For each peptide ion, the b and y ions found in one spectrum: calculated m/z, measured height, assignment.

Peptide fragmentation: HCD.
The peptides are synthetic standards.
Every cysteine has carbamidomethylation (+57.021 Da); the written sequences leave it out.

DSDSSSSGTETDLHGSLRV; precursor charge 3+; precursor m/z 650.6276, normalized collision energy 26
118.09 5 y1
203.07 35 b2
274.19 3 y2
318.09 27 b3
334.70 5 y6²⁺
387.27 2 y3
391.24 6 y7²⁺
405.13 19 b4
448.75 2 y8²⁺
474.30 3 y4
492.16 6 b5
499.27 7 y9²⁺
531.32 23 y5
563.80 7 y10²⁺
579.19 3 b6
614.32 19 y11²⁺
642.83 61 y12²⁺
666.22 3 b7
668.38 18 y6
686.35 71 y13²⁺
729.86 100 y14²⁺
773.38 75 y15²⁺
781.47 10 y7
816.89 58 y16²⁺
874.41 47 y17²⁺
896.49 5 y8
997.54 9 y9
1126.59 3 y10

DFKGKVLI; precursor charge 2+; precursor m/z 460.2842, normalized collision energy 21
132.10 8 y1
245.19 11 y2
263.10 7 b2
329.24 18 y6²⁺
344.25 1 y3
391.20 1 b3
394.74 39 b7²⁺
402.77 100 y7²⁺
448.22 1 b4
529.37 21 y5
576.31 4 b5
657.47 18 y6
675.38 9 b6
788.47 9 b7

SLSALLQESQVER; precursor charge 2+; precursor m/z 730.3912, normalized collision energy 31
175.12 13 y1
201.12 31 b2
359.19 18 b4
472.28 15 b5
618.32 42 y5
747.36 38 y6
875.42 100 y7
988.51 100 y8
1101.59 38 y9
1172.63 19 y10
1259.66 28 y11

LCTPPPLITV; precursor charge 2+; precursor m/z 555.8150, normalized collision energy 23
118.09 9 y1
219.13 100 y2
274.12 15 b2
332.22 8 y3
375.17 9 b3
569.28 6 b5
736.46 10 y7
779.41 57 b7
892.50 64 b8

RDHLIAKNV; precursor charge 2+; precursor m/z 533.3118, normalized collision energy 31
232.13 17 y2
272.14 19 b2
318.18 13 b5²⁺
353.70 20 b6²⁺
360.22 23 y3
409.19 12 b3
417.75 33 b7²⁺
431.26 16 y4
474.77 100 b8²⁺
522.28 32 b4
635.36 89 b5
706.40 91 b6
834.49 55 b7